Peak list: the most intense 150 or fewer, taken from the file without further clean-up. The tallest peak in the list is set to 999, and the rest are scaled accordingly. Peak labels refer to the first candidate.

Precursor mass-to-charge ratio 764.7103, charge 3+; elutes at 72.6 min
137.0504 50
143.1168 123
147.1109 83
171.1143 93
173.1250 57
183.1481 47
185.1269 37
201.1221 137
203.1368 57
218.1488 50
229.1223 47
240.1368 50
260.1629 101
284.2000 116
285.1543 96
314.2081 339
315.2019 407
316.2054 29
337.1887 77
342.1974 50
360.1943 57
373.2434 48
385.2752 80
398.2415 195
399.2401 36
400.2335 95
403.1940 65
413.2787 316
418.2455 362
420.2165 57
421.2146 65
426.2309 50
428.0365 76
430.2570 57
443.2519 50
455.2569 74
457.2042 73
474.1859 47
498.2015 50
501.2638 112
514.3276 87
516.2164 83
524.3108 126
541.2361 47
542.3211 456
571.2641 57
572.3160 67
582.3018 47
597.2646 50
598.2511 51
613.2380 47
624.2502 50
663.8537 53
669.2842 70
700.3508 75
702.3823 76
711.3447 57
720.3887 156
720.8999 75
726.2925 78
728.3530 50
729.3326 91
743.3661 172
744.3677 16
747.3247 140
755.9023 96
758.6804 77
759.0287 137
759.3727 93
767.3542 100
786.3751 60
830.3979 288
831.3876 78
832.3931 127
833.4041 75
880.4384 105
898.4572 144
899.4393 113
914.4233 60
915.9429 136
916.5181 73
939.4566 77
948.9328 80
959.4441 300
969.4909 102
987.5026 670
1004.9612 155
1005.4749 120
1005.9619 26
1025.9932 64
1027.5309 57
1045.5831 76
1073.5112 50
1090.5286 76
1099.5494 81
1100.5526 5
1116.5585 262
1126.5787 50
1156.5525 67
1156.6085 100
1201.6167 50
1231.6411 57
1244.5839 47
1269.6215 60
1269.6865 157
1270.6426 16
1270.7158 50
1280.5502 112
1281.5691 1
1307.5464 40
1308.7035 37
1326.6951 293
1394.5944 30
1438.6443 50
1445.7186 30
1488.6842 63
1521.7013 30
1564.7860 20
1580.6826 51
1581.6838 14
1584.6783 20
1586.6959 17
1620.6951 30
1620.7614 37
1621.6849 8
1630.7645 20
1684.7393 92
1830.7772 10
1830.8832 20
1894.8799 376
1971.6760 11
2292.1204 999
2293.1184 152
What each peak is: 147.11 -> y1; 218.15 -> y2; 315.20 -> y3; 501.26 -> y5; 743.37 -> y8; 830.40 -> y9; 959.44 -> y10; 1280.55 -> y13; 1438.64 -> y15; 1684.74 -> y17; 1894.88 -> y19; 1004.96 -> y20^2; 171.11 -> b2; 284.20 -> b3; 398.24 -> b4; 201.12 -> y2-17; 426.23 -> y4-18; 1445.72 -> b14-17; 1830.88 -> b19-18; 143.12 -> a2; 759.03 -> p-17^3; 2292.12 -> p; 285.15 -> int GIN; 360.19 -> int IVM[+15.9949]; 316.21 -> y3 isotope; 744.37 -> y8 isotope; 2293.12 -> p isotope
Call: LGINPIVM[+15.9949]SAGELESGNAGEPAK with a sodium ion in place of a proton (+21.982 Da); the site is not settled
Estimated confidence: probable
Next best: -
Observed mass: 2291.109 Da

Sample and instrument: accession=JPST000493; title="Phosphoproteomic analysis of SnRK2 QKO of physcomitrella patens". Sample details: organism: Physcomitrella patens. The digest was prepared with trypsin. Spectra from TripleTOF 5600.